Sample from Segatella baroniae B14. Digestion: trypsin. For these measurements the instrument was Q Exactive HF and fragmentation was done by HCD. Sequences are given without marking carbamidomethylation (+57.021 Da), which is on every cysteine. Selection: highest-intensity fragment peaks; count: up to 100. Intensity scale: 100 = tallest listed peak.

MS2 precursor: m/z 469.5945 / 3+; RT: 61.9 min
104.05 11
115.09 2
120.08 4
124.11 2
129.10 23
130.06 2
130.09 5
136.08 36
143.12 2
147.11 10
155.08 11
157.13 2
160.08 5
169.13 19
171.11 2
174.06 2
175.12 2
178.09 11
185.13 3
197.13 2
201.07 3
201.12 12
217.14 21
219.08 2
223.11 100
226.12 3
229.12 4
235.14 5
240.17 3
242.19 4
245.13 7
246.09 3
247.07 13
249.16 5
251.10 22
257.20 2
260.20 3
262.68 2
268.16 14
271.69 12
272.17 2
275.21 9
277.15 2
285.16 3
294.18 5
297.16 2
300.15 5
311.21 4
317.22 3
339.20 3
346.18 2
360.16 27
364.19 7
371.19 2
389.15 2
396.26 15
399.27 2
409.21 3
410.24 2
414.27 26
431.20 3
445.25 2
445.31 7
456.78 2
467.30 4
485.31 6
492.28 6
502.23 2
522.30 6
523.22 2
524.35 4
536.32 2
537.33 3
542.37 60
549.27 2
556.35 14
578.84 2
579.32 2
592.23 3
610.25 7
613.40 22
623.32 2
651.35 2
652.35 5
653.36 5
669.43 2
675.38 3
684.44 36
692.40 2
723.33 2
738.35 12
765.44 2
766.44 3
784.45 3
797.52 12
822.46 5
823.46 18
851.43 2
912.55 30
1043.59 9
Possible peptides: {"SYIMDIAAPGLKK": "near certain, 99%"}
PTMs: none; Elemental formula: C64H107N15O18S; Calculated monoisotopic mass: 1405.7639 Da; Mass error: -1.6 ppm; Bonds covered: 10 of 12; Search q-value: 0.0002; Measured neutral mass: 1405.762 Da; Order not shown by the fragments: S1-Y2, G10-L11
Explained peaks:
104.05 Imm-M
129.10 y1-H2O
130.09 y1-NH3
136.08 Imm-Y
143.12 int. GL-CO
147.11 y1
155.08 int. PG
157.13 int. IA-CO
171.11 int. GL
185.13 int. IA
201.12 int. DI-CO
217.14 int. IM-CO
219.08 int. MD-CO
223.11 a2
226.12 int. APG
229.12 int. DI
242.19 int. LK
245.13 int. IM
247.07 int. MD
249.16 int. YI-CO
251.10 b2
257.20 y2-H2O
268.16 int. PGL
271.69 y5^2+
275.21 y2
277.15 int. YI
297.16 int. AAPG
300.15 int. DIA
339.20 int. APGL
346.18 b3-H2O
360.16 int. IMD
364.19 b3
371.19 int. DIAA
396.26 int. PGLK
399.27 y8^2+
431.20 int. MDIA
445.31 y4
456.78 y9^2+
522.30 y10^2+
523.22 int. YIMD
542.37 y5
578.84 y11^2+
610.25 b5
613.40 y6
684.44 y7
723.33 b6
797.52 y8
912.55 y9
1043.59 y10